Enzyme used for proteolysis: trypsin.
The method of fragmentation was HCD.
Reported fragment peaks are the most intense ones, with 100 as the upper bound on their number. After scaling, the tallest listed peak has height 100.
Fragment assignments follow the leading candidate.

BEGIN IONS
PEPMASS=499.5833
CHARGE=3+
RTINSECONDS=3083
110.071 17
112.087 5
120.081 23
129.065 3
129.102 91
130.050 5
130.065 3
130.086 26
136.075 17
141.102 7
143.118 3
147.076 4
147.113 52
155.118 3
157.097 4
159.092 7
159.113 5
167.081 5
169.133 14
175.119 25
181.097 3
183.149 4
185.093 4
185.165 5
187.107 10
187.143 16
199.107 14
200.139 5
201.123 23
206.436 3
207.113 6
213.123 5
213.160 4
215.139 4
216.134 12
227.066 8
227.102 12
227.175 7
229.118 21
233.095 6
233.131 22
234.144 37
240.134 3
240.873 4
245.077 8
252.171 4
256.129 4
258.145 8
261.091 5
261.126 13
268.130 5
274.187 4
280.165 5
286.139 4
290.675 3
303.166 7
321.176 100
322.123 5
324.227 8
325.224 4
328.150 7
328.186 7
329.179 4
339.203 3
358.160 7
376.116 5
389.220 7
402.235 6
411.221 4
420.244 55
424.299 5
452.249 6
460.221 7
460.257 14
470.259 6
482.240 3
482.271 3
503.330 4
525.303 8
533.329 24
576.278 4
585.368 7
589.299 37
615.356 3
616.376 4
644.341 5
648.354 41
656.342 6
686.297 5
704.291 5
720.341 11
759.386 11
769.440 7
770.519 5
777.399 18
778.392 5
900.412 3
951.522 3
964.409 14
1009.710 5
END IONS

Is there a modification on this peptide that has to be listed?
Yes, it carries oxidation on M1.

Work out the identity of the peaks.
147.113 y1 +K | 234.144 y2 +S | 321.176 y3 +S | 420.244 y4 +V | 533.329 y5 +L | 648.354 y6 +D | 777.399 y7 +E | 261.126 b2 +M(+15.99)L | 389.220 b3 +K | 460.257 b4 +A | 589.299 b5 +E | 720.341 b6 +M | 964.409 b8 +ED | 129.102 y1-H2O | 130.086 y1-NH3 | 216.134 y2-H2O | 303.166 y3-H2O | 402.235 y4-H2O | 759.386 y7-H2O | 325.224 b3-CH4SO | 525.303 b5-CH4SO | 656.342 b6-CH4SO | 900.412 b8-CH4SO | 233.131 a2 | 159.113 VS-CO internal | 185.165 LV-CO internal | 187.107 VS internal | 200.139 KA internal | 201.123 DL-CO internal | 213.160 LV internal | 227.066 ED-H2O internal | 229.118 DL internal | 233.095 EM-CO internal | 245.077 ED internal | 261.091 EM internal | 328.186 DLV internal | 329.179 KAE internal | 358.160 EDL internal | 376.116 MED internal | 460.221 KAEM internal

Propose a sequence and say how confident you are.
#1 M(+15.99)LKAEMEDLVSSK (very high)

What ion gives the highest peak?
The peak at m/z 321.176 comes from y3, that is, the last 3 residues (SSK), charge 1+.